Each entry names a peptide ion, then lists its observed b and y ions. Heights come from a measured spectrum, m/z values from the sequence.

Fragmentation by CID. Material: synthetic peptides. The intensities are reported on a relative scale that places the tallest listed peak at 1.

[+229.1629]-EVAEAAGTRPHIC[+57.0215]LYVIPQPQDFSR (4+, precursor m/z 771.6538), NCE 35
{375.182, 0.010} y6++
{487.738, 0.240} y8++
{541.282, 0.020} b13+++
{544.280, 0.050} y9++
{578.977, 0.090} b14+++
{624.986, 0.020} y15+++
{633.331, 0.330} b15+++
{657.337, 0.040} y16+++
{666.354, 1.000} b16+++
{675.346, 0.020} y11++
{704.049, 0.870} b17+++
{729.398, 0.010} b5
{731.404, 0.010} b12++
{731.888, 0.020} y12++
{736.400, 0.020} b18+++
{743.053, 0.010} y18+++
{749.358, 0.110} y6
{762.060, 0.020} y19+++
{811.903, 0.010} y13++
{868.445, 0.010} y14++
{877.416, 0.010} y7
{949.493, 0.030} b15++
{970.499, 0.020} b24+++
{974.469, 0.480} y8
{999.027, 0.130} b16++
{1055.569, 0.360} b17++
{1087.553, 0.040} y9
{1186.621, 0.010} y10

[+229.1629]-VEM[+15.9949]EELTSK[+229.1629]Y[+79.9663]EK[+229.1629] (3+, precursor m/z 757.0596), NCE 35
{329.239, 0.040} b1
{376.276, 0.090} y1
{458.281, 0.080} b2
{505.318, 0.030} y2
{553.307, 0.070} y4++
{596.823, 0.150} y5++
{605.317, 0.020} b3
{647.346, 0.070} y6++
{703.888, 1.000} y7++
{734.359, 0.040} b4
{748.348, 0.040} y3
{761.415, 0.010} b9++
{768.410, 0.020} y8++
{832.931, 0.010} y9++
{863.402, 0.060} b5
{882.930, 0.030} b10++
{906.449, 0.060} y10++
{947.451, 0.120} b11++
{970.970, 0.020} y11++
{976.486, 0.130} b6
{1077.534, 0.030} b7
{1192.638, 0.010} y5

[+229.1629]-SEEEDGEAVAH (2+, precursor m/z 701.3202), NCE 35
{227.114, 0.240} y2
{317.202, 0.020} b1
{326.182, 0.080} y3
{397.219, 0.100} y4
{446.245, 0.020} b2
{478.701, 0.010} y9++
{526.262, 0.020} y5
{543.223, 0.010} y10++
{575.287, 0.070} b3
{583.283, 0.410} y6
{704.330, 0.020} b4
{819.357, 0.550} b5
{876.378, 0.050} b6
{1005.421, 0.220} b7
{1076.458, 0.460} b8
{1175.526, 0.680} b9
{1246.564, 1.000} b10

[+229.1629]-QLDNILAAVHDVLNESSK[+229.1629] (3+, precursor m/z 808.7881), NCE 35
{340.195, 0.040} y4++
{358.229, 0.060} b1
{376.276, 0.320} y1
{463.308, 0.300} y2
{471.313, 0.100} b2
{550.340, 0.240} y3
{586.340, 0.180} b3
{629.335, 0.340} y9++
{652.880, 0.240} b10++
{678.870, 0.060} y10++
{679.382, 0.400} y4
{700.383, 0.280} b4
{710.393, 1.000} b11++
{714.388, 0.180} y11++
{749.907, 0.180} y12++
{759.927, 0.980} b12++
{793.425, 1.000} y5
{813.467, 0.100} b5
{816.470, 0.160} b13++
{862.991, 0.040} y14++
{873.491, 0.320} b14++
{906.509, 0.400} y6
{920.012, 0.040} y15++
{926.551, 0.180} b6
{938.012, 0.260} b15++
{977.526, 0.140} y16++
{981.528, 0.120} b16++
{997.588, 0.140} b7
{1005.578, 0.220} y7
{1025.044, 0.080} b17++
{1034.068, 0.100} y17++
{1068.625, 0.260} b8
{1120.605, 0.320} y8
{1167.693, 0.400} b9
{1257.664, 0.260} y9
{1304.752, 0.020} b10
{1356.732, 0.120} y10
{1427.769, 0.020} y11
{1498.806, 0.020} y12

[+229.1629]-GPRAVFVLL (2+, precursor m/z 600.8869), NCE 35
{245.186, 0.050} y2
{355.729, 0.030} b5++
{429.263, 0.140} b6++
{478.798, 0.630} b7++
{491.323, 0.010} y4
{535.340, 1.000} b8++
{540.346, 0.020} b3
{710.451, 0.020} b5
{857.519, 0.070} b6
{914.582, 0.020} y8
{956.588, 0.220} b7
{1069.672, 0.040} b8

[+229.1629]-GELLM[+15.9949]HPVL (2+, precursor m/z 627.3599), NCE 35
{328.223, 0.250} y3
{416.234, 0.040} b2
{463.752, 0.360} b6++
{465.282, 0.050} y4
{512.278, 0.140} b7++
{529.318, 0.230} b3
{561.813, 1.000} b8++
{612.317, 0.030} y5
{642.402, 0.110} b4
{725.401, 0.120} y6
{789.438, 0.340} b5
{838.486, 0.020} y7
{926.497, 0.570} b6

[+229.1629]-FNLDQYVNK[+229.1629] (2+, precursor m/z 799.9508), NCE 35
{376.276, 0.170} y1
{377.239, 0.140} b1
{490.319, 0.280} y2
{491.282, 0.210} b2
{589.387, 0.180} y3
{604.366, 0.110} b3
{611.835, 0.020} y8++
{719.393, 1.000} b4
{752.450, 0.180} y4
{847.451, 0.140} b5
{880.509, 0.630} y5
{995.536, 0.190} y6
{1010.514, 0.160} b6
{1108.620, 0.070} y7
{1109.583, 0.210} b7
{1222.663, 0.200} y8
{1223.626, 0.210} b8

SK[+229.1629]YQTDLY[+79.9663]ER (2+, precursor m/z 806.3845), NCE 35
{304.162, 0.020} y2
{445.297, 0.220} b2
{476.750, 0.010} b6++
{533.293, 0.020} b7++
{547.191, 0.110} y3
{608.361, 0.120} b3
{660.275, 1.000} y4
{719.329, 0.040} b9++
{736.419, 0.210} b4
{762.868, 0.070} y9++
{775.302, 0.620} y5
{837.467, 0.090} b5
{876.350, 0.110} y6
{952.494, 0.920} b6
{1004.408, 0.010} y7
{1065.578, 0.140} b7
{1167.472, 0.190} y8
{1308.607, 0.040} b8
{1437.650, 0.220} b9

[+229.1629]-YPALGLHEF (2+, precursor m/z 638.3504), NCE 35
{393.234, 0.060} b1
{432.188, 0.120} y3
{490.286, 0.040} b2
{491.290, 0.580} b7++
{555.811, 1.000} b8++
{561.323, 0.040} b3
{602.293, 0.040} y5
{674.407, 0.070} b4
{715.377, 0.020} y6
{731.429, 0.110} b5
{844.513, 0.540} b6
{883.467, 0.060} y8
{981.572, 0.050} b7

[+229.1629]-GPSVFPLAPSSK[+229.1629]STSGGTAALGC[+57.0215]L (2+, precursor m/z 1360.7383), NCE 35
{471.276, 0.090} b3
{533.275, 0.010} y5
{570.345, 0.350} b4
{717.413, 0.750} b5
{813.422, 0.060} y15++
{814.466, 0.090} b6
{857.501, 0.030} b13++
{861.948, 0.030} y16++
{897.467, 0.010} y17++
{906.435, 0.010} y10
{908.024, 0.060} b14++
{927.550, 0.460} b7
{951.540, 0.090} b15++
{954.009, 0.020} y18++
{980.051, 0.070} b16++
{998.587, 0.800} b8
{1002.535, 0.030} y19++
{1007.483, 0.010} y11
{1008.562, 0.060} b17++
{1059.086, 0.250} b18++
{1076.069, 0.020} y20++
{1094.515, 0.420} y12
{1095.640, 0.030} b9
{1130.123, 0.740} b20++
{1169.120, 0.010} y22++
{1182.672, 0.040} b10
{1186.665, 0.660} b21++
{1215.176, 0.110} b22++
{1217.646, 0.060} y23++
{1269.704, 0.030} b11
{1295.191, 0.170} b23++
{1451.773, 0.050} y13
{1538.805, 0.060} y14
{1625.837, 0.040} y15
{1626.962, 0.080} b12
{1713.994, 0.040} b13
{1722.889, 1.000} y16
{1793.927, 0.300} y17
{1815.042, 0.030} b14
{1902.074, 0.030} b15
{1907.010, 0.040} y18
{1959.095, 0.020} b16

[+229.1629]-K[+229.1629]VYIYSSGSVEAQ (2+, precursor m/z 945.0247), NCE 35
{587.428, 0.040} b1
{606.873, 0.040} b6++
{650.389, 0.040} b7++
{678.900, 0.070} b8++
{686.497, 0.040} b2
{722.416, 0.260} b9++
{764.342, 0.030} y8
{771.950, 0.170} b10++
{836.472, 1.000} b11++
{849.560, 0.060} b3
{871.990, 0.800} b12++
{927.405, 0.060} y9
{962.644, 0.090} b4
{1125.707, 0.080} b5
{1212.739, 0.040} b6
{1299.771, 0.030} b7
{1356.793, 0.020} b8
{1443.825, 0.040} b9
{1542.893, 0.040} b10
{1671.936, 0.020} b11

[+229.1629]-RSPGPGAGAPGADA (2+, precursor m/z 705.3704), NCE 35
{386.271, 0.020} b1
{426.748, 0.010} b7++
{430.193, 0.130} y5
{455.259, 0.050} b8++
{473.303, 0.020} b2
{490.777, 0.080} b9++
{501.230, 0.010} y6
{539.304, 0.020} b10++
{567.815, 0.080} b11++
{603.333, 0.100} b12++
{627.378, 0.020} b4
{660.847, 1.000} b13++
{781.452, 0.010} b6
{783.363, 0.020} y10
{852.489, 0.030} b7
{909.510, 0.030} b8
{937.437, 0.040} y12
{980.547, 0.190} b9